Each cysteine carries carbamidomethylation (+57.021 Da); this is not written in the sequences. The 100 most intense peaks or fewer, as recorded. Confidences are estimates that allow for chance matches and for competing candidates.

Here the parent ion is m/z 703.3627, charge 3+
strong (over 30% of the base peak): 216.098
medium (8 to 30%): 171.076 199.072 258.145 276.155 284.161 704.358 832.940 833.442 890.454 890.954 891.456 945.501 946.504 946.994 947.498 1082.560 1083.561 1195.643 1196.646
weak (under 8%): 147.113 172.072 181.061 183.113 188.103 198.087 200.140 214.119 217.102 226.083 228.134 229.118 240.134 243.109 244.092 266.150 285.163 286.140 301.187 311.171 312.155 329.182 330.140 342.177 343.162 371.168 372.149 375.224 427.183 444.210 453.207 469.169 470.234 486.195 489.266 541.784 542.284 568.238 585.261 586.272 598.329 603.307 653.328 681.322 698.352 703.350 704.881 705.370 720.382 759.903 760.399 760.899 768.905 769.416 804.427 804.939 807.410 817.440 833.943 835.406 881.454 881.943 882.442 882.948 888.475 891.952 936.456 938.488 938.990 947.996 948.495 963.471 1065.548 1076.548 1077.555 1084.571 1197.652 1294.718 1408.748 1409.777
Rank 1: TNIDGAQNVIHGAITNNVEK, 99%
Mods: none
Formula: C88H146N28O32
Calculated monoisotopic mass: 2107.0658 Da
Precursor mass error: +0.2 ppm
Explained intensity: 80%
Backbone bonds with an ion: 17 of 19
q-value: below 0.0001
Protein's organism: Paracoccus denitrificans
Observed mass: 2107.066 Da
Marked peaks:
147.113	y1
188.103	a2
198.087	b2-18
199.072	b2-17
200.140	int NI-28
214.119	int NV
216.098	b2
217.102	b2 M+1
228.134	int NI
229.118	int ID
243.109	int QN
244.092	int DGA
258.145	y2-18
276.155	y2
286.140	int IDG
301.187	a3
311.171	b3-18
312.155	b3-17
329.182	b3
330.140	int TNN
342.177	int QNV
343.162	int NID
371.168	int GAQN
372.149	int DGAQ
375.224	y3
427.183	b4-17
444.210	b4
489.266	y4
541.784	y10(2+)
542.284	y10(2+) M+1
598.329	y11(2+)
603.307	y5
759.903	y14-18(2+)
760.399	y14-17(2+)
760.899	y14-17(2+) M+1
768.905	y14(2+)
804.427	y15(2+)
817.440	y7
832.940	y16(2+)
833.442	y16(2+) M+1
833.943	y16(2+) M+2
881.454	y17-18(2+)
881.943	y17-17(2+)
882.442	y17-17(2+) M+1
882.948	y17-17(2+) M+2
888.475	y8
890.454	y17(2+)
890.954	y17(2+) M+1
891.456	y17(2+) M+2
891.952	y17(2+) M+3
938.488	y18-17(2+)
938.990	y18-17(2+) M+1
945.501	y9
946.504	y9 M+1
946.994	y18(2+)
947.498	y18(2+) M+1
947.996	y18(2+) M+2
948.495	y18(2+) M+3
1082.560	y10
1083.561	y10 M+1
1084.571	y10 M+2
1195.643	y11
1196.646	y11 M+1
1197.652	y11 M+2
1294.718	y12
1408.748	y13

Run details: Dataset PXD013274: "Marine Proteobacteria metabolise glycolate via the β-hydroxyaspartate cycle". Species: Paracoccus denitrificans PD1222. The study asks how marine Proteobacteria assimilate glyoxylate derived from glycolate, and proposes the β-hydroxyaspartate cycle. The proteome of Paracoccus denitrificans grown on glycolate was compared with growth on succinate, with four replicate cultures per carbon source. Enzyme used for proteolysis: trypsin. Instrument = Q Exactive.